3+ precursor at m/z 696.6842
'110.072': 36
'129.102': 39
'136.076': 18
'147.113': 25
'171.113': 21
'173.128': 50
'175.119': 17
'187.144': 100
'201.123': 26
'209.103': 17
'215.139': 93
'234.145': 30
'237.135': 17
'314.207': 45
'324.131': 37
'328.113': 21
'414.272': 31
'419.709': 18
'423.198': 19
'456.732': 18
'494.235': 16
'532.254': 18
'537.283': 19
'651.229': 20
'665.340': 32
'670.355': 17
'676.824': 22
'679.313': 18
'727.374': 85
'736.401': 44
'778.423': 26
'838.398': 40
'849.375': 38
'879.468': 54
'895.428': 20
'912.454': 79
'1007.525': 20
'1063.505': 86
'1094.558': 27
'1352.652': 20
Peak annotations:
- 110.072: H immonium
- 129.102: y1-H2O
- 147.113: y1
- 171.113: internal LG
- 173.128: internal LS-CO
- 187.144: a2
- 201.123: internal LS
- 209.103: internal HA
- 215.139: b2
- 234.145: y2
- 237.135: internal VH
- 314.207: b3
- 324.131: internal HAD
- 328.113: internal DPD
- 419.709: y8-NH3++
- 423.198: internal VHAD
- 456.732: y9++
- 532.254: b10++
- 670.355: y6
- 676.824: y13++
- 727.374: y7
- 736.401: b7
- 838.398: y16++
- 895.428: y9-NH3
- 912.454: y9
- 1007.525: y10-H2O
- 1063.505: b10
- 1352.652: y13
Candidate: TLVVHADPDDLGQGGHELSK
Probability correct: 0.99
Modified residues: none; Molecular formula: C89H142N26O32; Precursor error: +1.2 ppm; Protein match: Superoxide dismutase [Cu-Zn] (A0A076G467); Location: 115-134; Stretches of unproven order: T1-L2, H5-D7, P8-D10, G12-Q13, G15-L18

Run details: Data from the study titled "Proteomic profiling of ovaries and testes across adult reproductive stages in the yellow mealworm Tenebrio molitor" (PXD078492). Taxon: Tenebrio molitor. Recorded for this sample: material: ovary; time: 1 days post-eclosion. Peptides were generated by digestion with trypsin. The instrument was Q Exactive HF, and the fragmentation method was HCD.